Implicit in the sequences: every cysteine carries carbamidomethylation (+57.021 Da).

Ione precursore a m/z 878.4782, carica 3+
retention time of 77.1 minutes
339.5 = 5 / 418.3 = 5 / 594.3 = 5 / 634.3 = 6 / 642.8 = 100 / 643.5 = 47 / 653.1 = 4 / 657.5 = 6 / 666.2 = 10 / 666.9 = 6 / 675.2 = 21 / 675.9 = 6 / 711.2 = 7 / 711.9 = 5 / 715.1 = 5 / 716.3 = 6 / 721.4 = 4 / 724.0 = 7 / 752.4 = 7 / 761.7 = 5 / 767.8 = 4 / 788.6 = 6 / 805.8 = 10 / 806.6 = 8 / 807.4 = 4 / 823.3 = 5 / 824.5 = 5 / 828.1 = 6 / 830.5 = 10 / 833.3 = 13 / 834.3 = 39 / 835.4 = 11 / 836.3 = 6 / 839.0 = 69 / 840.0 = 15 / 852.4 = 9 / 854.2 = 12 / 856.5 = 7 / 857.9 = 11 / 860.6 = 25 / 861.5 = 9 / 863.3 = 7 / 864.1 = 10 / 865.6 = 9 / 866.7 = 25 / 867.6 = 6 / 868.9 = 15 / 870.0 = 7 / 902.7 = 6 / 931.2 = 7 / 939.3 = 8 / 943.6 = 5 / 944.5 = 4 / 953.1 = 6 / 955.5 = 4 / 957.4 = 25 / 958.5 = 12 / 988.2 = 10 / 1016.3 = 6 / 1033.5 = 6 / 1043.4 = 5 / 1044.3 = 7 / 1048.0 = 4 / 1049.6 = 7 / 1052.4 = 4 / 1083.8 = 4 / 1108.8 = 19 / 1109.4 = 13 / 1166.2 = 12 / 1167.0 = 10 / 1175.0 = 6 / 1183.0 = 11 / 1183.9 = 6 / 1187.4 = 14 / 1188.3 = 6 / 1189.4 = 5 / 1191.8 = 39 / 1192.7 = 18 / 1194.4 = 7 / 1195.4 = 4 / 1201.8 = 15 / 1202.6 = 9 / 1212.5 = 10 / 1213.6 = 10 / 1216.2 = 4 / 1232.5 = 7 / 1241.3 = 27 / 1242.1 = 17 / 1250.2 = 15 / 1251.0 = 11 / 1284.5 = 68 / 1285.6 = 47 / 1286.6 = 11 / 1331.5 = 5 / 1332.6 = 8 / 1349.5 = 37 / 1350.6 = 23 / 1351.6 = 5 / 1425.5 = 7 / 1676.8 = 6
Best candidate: K(+6)PADLQNLAPGTHPPFITFNSEVK(+6)
Confidence: 0.99
Not ruled out: n/a
Modifications: a heavy SILAC label on K1 and a heavy SILAC label on K24
Theoretical neutral mass: 2632.4052 Da
Mass error: +2.9 ppm
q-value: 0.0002
Precursor neutral mass: 2632.413 Da
Order not shown by the fragments: L5-Q6, N7-A9, P10-G11, P15-T18, F19-E22, V23-K24
Fragment assignments:
1187.4 y10
594.3 y10 2+
1284.5 y11 +P
642.8 y11 2+
761.7 y13 2+ +TH
1676.8 y15 +PG
839.0 y15 2+
988.2 y18 2+ +NLA
1108.8 y20 2+ +LQ
1166.2 y21 2+ +D
1201.8 y22 2+ +A
1250.2 y23 2+ +P
834.3 y23 3+
418.3 b4
957.4 b9
1212.5 b12 +PGT
1349.5 b13 +H
675.2 b13 2+
724.0 b14 2+ +P
953.1 b18 2+
1191.8 b22 2+
939.3 b9-H2O
666.2 b13-H2O 2+
830.5 y7 or y15-NH3 2+
1183.0 b22-NH3 2+ or b22-H2O 2+
958.5 b9 M+1
1188.3 y10 M+1
1213.6 b12 M+1
1285.6 y11 M+1
1350.6 b13 M+1

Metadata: Taxonomy: Mus musculus. Experimental condition: strain: TtT/GF; material: cultured cells; silac mix: vehicle (light) and SB431542 TGFβ receptor I inhibitor (heavy); fraction: fraction 15. Proteins were proteolysed with trypsin. The mass spectrometer was LTQ Orbitrap. MS2 resolution: low (0.5 m/z tolerance).